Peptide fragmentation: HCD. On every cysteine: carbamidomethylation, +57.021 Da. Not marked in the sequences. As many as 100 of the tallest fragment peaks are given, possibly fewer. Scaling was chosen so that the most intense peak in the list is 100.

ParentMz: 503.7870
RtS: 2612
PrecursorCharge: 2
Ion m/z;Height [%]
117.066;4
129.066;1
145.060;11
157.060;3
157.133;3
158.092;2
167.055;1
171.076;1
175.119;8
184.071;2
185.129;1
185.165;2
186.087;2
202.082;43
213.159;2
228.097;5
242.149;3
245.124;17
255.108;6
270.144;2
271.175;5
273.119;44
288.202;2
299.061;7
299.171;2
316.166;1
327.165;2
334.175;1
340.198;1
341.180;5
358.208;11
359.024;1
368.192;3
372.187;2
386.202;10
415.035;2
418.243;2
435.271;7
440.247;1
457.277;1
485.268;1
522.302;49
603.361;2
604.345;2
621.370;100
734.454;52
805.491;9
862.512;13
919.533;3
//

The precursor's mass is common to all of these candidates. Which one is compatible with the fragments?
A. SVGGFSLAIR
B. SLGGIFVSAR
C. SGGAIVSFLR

C

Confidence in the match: confident
Peak identities: 117.066: a2; 129.066: int(GA); 145.060: b2; 157.133: int(AI-CO); 158.092: y1-NH3; 175.119: y1; 184.071: b3-H2O; 185.129: int(AI); 185.165: int(IV-CO); 186.087: int(GGA); 202.082: b3; 213.159: int(IV); 242.149: int(GAI); 245.124: a4; 255.108: b4-H2O; 271.175: y2-NH3; 273.119: b4; 288.202: y2; 299.171: int(GGAI); 316.166: int(VSF-H2O); 334.175: int(VSF); 358.208: a5; 368.192: b5-H2O; 386.202: b5; 418.243: y3-NH3; 435.271: y3; 457.277: a6; 485.268: b6; 522.302: y4; 603.361: y5-H2O; 604.345: y5-NH3; 621.370: y5; 734.454: y6; 805.491: y7; 862.512: y8; 919.533: y9